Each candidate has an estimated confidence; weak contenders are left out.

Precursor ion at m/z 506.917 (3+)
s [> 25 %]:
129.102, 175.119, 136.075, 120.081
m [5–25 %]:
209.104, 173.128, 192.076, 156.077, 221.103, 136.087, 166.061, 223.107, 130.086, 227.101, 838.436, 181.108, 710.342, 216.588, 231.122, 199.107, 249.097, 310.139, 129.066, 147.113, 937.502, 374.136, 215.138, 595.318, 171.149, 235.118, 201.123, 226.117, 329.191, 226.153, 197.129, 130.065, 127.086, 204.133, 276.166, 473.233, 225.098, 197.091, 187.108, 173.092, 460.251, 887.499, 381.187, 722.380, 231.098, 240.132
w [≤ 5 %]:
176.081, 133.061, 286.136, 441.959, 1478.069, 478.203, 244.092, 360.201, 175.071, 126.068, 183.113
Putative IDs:
- AHPEM(ox)VKDAYSVR (very high)
Modified residues: oxidation on M5
Theoretical neutral mass: 1517.7297 Da
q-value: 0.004
Cleavage: one end was not made by the enzyme
Order taken from the database: A1-H2, P3-M5, A9-V12
Fragment ions: {"175.119": "y1", "595.318": "y5", "710.342": "y6", "838.436": "y7", "937.502": "y8", "209.104": "b2", "460.251": "y8-H2O++", "181.108": "a2", "374.136": "internal-PEM(ox)", "136.075": "imm Y"}

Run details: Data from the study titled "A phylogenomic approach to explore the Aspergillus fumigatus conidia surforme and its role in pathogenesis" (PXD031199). Recorded for this sample: material: conidial surface peptides (trypsin shaving); medium: potato dextrose agar. Digestion: trypsin. Instrument: Q Exactive HF.